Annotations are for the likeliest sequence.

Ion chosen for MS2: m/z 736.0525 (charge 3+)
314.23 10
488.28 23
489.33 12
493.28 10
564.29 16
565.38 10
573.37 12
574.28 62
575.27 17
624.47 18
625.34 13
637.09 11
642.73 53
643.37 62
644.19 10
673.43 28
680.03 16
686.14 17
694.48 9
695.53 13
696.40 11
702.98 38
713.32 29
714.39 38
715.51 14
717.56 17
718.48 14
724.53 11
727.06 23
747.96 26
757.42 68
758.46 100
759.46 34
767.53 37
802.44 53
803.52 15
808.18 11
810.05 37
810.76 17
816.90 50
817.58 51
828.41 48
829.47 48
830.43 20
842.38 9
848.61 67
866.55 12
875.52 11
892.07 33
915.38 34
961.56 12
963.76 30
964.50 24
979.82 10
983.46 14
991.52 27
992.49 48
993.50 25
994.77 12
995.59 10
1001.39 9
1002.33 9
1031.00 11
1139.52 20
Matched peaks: 574.28 -> y5 | 575.27 -> y5 iso1 | 673.43 -> y6 | 694.48 -> y13 2+ | 702.98 -> b13 2+ | 758.46 -> b14-H2O 2+ | 767.53 -> b14 2+ | 802.44 -> y7 | 803.52 -> y7 iso1 | 816.90 -> b15 2+ | 866.55 -> y16 2+ | 915.38 -> y8 | 961.56 -> b9 | 979.82 -> y18 2+ | 1031.00 -> b19 2+
Hits:
#1 TFILENTAATTQLEVPMQAK: 0.90
Chemical formula: C97H160N24O32S
Theoretical neutral mass: 2205.1351 Da
Mass error: +0.2 ppm

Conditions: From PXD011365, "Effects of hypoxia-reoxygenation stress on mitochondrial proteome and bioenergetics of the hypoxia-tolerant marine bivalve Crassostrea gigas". Sample from Magallana gigas. Recorded for this sample: material: gill mitochondria; extract: phosphoprotein-enriched mitochondrial proteins. Protease for the digest: trypsin. Fragment masses are of low resolution, good to about 0.5 m/z.